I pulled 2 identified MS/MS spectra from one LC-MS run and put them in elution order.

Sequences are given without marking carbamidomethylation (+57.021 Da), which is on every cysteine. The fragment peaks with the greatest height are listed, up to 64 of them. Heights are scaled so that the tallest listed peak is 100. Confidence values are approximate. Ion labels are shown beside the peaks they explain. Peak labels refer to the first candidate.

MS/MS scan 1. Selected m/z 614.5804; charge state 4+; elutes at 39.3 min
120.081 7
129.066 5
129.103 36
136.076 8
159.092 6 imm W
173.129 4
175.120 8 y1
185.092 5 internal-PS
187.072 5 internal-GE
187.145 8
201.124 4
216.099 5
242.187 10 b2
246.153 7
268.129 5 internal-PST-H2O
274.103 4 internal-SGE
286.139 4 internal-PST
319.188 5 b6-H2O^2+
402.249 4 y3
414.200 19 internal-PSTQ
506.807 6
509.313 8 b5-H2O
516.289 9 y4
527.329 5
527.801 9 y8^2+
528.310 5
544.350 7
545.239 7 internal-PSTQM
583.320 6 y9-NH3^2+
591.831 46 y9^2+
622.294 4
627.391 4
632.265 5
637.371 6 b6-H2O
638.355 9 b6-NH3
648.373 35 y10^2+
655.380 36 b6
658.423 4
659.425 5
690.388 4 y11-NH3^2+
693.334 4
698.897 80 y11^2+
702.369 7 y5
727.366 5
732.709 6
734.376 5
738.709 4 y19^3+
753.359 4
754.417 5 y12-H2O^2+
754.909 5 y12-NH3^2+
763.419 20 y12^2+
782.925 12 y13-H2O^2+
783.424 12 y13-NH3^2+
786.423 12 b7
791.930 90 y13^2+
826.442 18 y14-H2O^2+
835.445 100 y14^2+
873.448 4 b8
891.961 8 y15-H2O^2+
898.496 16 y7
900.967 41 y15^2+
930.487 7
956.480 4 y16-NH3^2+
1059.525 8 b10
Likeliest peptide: KLPSTQMSGETLQRPVWNINR [very high]
Elemental formula: C106H175N33O32S
Explained intensity: 81%
Organism: Homo sapiens
Order taken from the database: K1-L2, P3-Q6, P15-V16, I19-N20

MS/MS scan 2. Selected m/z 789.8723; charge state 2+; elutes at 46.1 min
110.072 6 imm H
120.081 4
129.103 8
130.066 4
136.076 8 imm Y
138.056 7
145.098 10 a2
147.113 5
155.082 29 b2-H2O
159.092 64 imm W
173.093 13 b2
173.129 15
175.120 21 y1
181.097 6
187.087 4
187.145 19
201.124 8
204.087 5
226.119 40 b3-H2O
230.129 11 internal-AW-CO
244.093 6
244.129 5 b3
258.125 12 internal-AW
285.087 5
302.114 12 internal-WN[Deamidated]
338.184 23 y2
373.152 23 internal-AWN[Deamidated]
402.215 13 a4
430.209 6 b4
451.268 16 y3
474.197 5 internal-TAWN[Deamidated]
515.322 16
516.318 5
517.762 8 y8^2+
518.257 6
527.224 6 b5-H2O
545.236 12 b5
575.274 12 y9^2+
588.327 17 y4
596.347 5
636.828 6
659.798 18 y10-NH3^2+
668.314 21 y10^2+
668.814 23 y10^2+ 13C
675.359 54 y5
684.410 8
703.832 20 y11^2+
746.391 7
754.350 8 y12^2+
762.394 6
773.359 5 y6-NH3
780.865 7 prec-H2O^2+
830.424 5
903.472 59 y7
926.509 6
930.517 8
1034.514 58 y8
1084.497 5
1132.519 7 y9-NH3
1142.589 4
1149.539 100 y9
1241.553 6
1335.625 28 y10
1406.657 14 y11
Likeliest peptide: ATAWN[Deamidated]MLDSHLYR [very high]
Elemental formula: C70H103N19O21S
Explained intensity: 81%
Organism: Homo sapiens
Order taken from the database: L7-D8

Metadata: Biological source: Homo sapiens. The sample was digested using trypsin. Peptides were fragmented with HCD.